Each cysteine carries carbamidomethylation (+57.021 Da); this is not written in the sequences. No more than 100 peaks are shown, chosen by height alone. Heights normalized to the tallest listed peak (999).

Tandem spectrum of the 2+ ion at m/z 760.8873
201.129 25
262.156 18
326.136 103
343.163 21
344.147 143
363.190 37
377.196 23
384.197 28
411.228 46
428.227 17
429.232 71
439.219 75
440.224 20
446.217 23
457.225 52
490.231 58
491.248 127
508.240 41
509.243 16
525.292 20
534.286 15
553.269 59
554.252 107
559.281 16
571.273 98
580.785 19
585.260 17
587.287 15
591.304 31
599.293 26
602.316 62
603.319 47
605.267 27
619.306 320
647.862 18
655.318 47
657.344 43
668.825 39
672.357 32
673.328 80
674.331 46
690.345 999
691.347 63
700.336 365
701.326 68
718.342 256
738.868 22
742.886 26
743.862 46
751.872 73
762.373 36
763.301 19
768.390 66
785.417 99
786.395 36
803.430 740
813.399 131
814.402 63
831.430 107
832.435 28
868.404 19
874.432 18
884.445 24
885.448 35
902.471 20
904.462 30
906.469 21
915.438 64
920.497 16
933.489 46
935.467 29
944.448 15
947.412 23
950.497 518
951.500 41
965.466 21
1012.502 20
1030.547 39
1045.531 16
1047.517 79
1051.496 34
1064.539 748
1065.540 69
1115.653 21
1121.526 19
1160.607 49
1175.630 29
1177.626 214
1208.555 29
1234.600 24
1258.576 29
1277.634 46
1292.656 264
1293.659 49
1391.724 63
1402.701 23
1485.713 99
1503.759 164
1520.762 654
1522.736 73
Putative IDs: {"EVDLNFLAQQTDK": 0.99}
Elemental formula: C66H105N17O24; Calculated monoisotopic mass: 1519.7518 Da; Precursor error: +5.4 ppm; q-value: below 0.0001; Precursor neutral mass: 1519.760 Da; Order not fixed by the main ion series: T11-K13
Annotated peaks: [(326.136, "b3-H2O"), (343.163, "int DLN"), (344.147, "b3"), (363.190, "y3"), (439.219, "b4-H2O"), (440.224, "b4-H2O iso1"), (457.225, "b4"), (490.231, "int DLNF"), (491.248, "y4"), (553.269, "b5-H2O"), (554.252, "b5-NH3"), (571.273, "b5"), (619.306, "y5"), (690.345, "y6"), (691.347, "y6 iso1"), (700.336, "b6-H2O"), (701.326, "b6-NH3"), (718.342, "b6"), (751.872, "p-H2O++"), (785.417, "y7-H2O"), (786.395, "y7-NH3"), (803.430, "y7"), (831.430, "b7"), (832.435, "b7 iso1"), (884.445, "b8-H2O"), (885.448, "b8-NH3"), (902.471, "b8"), (950.497, "y8"), (951.500, "y8 iso1"), (1012.502, "b9-H2O"), (1047.517, "y9-NH3"), (1064.539, "y9"), (1065.540, "y9 iso1"), (1160.607, "y10-NH3"), (1177.626, "y10"), (1292.656, "y11"), (1293.659, "y11 iso1"), (1391.724, "y12"), (1520.762, "p")]

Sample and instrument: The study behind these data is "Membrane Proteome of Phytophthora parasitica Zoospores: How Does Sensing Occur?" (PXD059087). Organism of origin: Phytophthora nicotianae. Sample conditions: material: zoospore flagella membrane fraction; time: zoospore stage; medium: V8 liquid medium, then 2% water agar for 7 days, zoospores released in water; extract: membrane-enriched (Mem-PER), SDS-PAGE gel band in-gel tryptic digest. Cleaved with trypsin. Mass spectrometer: timsTOF Pro.